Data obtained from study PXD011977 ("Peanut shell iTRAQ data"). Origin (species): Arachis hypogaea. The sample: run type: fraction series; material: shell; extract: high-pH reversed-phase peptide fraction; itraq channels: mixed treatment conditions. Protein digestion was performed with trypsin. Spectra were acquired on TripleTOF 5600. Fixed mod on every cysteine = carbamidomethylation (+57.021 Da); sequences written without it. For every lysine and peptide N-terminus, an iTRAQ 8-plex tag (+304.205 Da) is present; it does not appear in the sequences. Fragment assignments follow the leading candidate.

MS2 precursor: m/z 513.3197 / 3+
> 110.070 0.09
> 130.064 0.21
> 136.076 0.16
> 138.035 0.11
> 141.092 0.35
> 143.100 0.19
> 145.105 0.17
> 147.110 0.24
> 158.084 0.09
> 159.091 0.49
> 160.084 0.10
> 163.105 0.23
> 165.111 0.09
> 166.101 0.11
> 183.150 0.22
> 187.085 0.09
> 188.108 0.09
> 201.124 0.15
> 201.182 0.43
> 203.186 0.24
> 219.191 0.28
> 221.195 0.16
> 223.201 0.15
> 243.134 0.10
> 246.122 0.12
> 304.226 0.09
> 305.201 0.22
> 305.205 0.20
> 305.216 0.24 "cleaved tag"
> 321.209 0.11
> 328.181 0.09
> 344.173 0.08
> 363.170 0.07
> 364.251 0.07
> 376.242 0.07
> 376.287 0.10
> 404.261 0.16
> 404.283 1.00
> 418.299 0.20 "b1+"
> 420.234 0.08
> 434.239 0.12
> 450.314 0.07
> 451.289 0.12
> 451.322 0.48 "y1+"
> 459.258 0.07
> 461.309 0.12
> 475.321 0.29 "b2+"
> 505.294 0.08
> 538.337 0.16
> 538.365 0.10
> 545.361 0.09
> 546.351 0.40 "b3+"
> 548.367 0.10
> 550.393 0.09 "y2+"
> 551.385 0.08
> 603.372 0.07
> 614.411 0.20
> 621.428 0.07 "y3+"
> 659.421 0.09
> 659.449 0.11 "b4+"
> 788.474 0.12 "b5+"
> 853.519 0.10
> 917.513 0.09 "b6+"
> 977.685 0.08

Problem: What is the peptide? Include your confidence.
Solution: IGALEEAVK (99%)

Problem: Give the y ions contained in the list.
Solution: y1, y2 and y3.

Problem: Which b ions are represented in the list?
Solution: b1, b2, b3, b4, b5 and b6.

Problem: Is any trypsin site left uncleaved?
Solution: Zero missed sites.

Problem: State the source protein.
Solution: B30.2/SPRY domain-containing protein (Ahy_A03g015836, A0A445E1L0), residues 367 to 375.